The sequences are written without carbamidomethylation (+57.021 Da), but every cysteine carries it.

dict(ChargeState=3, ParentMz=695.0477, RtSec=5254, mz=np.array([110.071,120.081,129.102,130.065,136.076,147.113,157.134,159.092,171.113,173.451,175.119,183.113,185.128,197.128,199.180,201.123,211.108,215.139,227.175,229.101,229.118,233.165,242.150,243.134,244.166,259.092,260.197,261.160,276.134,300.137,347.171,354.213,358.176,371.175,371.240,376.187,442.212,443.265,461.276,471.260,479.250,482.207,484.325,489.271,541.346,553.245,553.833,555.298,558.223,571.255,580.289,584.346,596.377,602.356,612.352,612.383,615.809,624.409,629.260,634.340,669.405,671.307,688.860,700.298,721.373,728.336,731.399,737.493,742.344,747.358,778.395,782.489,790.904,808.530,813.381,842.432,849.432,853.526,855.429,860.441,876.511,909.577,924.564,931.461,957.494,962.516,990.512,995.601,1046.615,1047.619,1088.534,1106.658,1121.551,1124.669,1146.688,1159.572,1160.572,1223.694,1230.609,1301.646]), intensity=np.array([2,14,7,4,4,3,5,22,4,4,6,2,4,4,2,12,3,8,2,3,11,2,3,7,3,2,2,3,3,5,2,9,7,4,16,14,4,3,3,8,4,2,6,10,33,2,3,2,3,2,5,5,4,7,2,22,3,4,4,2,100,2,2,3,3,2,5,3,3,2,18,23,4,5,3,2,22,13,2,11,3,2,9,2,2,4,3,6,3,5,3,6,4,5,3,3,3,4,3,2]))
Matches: {"EVFLIEEPMAAAIGAGLPVR": 0.99}
Modified residues: none
Share of listed intensity explained: 68%
Cleavages seen: 17 of 19
Source protein: Cell shape-determining protein MreB (mreB1, A0AA86DYD0)
Position in protein: 136-155
Neutral mass: 2082.121 Da
Matched peaks: {"y(1)": 175.119, "y(3)": 371.240, "y(4)": 484.325, "y(5)": 541.346, "y(6)": 612.383, "y(7)": 669.405, "y(8)": 782.489, "y(9)": 853.526, "y(10)": 924.564, "y(11)": 995.601, "y(13)": 1223.694, "y(13)++": 612.352, "b(2)": 229.118, "b(3)": 376.187, "b(4)": 489.271, "b(5)": 602.356, "b(6)": 731.399, "b(7)": 860.441, "b(8)": 957.494, "b(9)": 1088.534, "b(10)": 1159.572, "b(11)": 1230.609, "b(12)": 1301.646, "y(3)-NH3": 354.213, "b(2)-H2O": 211.108, "b(3)-H2O": 358.176, "b(4)-H2O": 471.260, "b(5)-H2O": 584.346, "b(7)-H2O": 842.432, "a(2)": 201.123, "a(4)": 461.276, "int. AI-CO": 157.134, "int. IG": 171.113, "int. AI": 185.128, "int. PV": 197.128, "int. LI-CO": 199.180, "int. IE-CO": 215.139, "int. LI": 227.175, "int. PM": 229.101, "int. FL-CO": 233.165, "int. AIG": 242.150, "int. IE": 243.134, "int. EE": 259.092, "int. FL": 261.160, "int. PMA": 300.137, "int. PMAA": 371.175, "int. PMAAA": 442.212, "int. PMAAAI": 555.298, "Imm-F": 120.081, "b(10) iso1": 1160.572}

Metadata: Organisms in this study: Sulfurospirillum multivorans and Sulfurospirillum cavolei NBRC 109482. Proteomics of Sulfurospirillum multivorans and Sulfurospirillum cavolei to study fermentative hydrogen production. Cells were grown on pyruvate alone (fermentation) or pyruvate with fumarate as electron acceptor (respiration), and their proteomes were compared to identify the hydrogenase and enzymes involved in fermentation. Experimental condition: material: cells; extract: crude extract, short SDS gel cleanup. Digest: trypsin. Fragmentation was carried out by HCD, with Orbitrap Fusion as the instrument.